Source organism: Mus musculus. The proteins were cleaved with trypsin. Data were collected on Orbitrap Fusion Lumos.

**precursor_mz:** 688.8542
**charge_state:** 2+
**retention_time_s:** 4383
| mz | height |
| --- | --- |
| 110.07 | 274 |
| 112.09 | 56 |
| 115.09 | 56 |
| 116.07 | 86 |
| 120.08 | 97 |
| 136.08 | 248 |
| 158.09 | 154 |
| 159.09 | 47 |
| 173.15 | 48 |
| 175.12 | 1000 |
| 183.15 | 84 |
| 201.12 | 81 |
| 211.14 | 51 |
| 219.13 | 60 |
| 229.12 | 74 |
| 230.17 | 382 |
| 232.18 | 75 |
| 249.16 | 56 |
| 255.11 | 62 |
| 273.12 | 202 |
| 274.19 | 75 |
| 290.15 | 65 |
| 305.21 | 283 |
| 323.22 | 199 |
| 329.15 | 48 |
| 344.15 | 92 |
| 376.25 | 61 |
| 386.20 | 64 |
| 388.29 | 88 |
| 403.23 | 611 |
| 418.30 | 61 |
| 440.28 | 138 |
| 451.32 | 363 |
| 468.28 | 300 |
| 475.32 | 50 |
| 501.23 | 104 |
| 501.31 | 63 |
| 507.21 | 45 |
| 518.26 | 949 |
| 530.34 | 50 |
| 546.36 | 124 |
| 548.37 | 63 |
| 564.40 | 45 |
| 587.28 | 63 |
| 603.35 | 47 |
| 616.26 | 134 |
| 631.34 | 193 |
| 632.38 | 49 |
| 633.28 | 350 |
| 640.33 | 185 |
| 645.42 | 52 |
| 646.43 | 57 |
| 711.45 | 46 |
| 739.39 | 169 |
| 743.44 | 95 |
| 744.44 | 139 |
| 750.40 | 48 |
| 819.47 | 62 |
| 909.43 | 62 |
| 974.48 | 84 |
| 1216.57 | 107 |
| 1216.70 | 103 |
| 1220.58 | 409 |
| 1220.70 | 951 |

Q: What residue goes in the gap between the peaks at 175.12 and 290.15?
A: A residue mass of 115.03, that of aspartate (D), matches the observed gap of 115.03.

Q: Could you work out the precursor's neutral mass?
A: Multiplying (m/z − 1.00728) by 2 gives a neutral mass of 1375.694 Da.

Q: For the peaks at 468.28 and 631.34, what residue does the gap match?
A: Observed 163.06, residue mass 163.06, matched to tyrosine (Y).

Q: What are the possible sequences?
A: [+304.2071]-YYLN[+0.9840]DLDR 99%

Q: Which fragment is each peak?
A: 112.09 (imm. R-NH3) | 136.08 (imm. Y) | 158.09 (y1-NH3) | 175.12 (y1) | 201.12 (internal LN[+0.9840]-CO) | 229.12 (internal LN[+0.9840]) | 273.12 (y2-NH3) | 290.15 (y2) | 305.21 (whole tag) | 344.15 (internal LN[+0.9840]D) | 386.20 (y3-NH3) | 403.23 (y3) | 440.28 (a1) | 468.28 (b1) | 501.23 (y4-NH3) | 507.21 (internal YLN[+0.9840]D) | 518.26 (y4) | 603.35 (a2) | 616.26 (y5-NH3) | 631.34 (b2) | 633.28 (y5) | 909.43 (y7) | 974.48 (b5)

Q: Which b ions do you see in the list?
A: b1, b2 and b5.

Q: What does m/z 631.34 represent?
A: At m/z 631.34 the ion is b2, which denotes the first 2 residues (YY), charge 1+.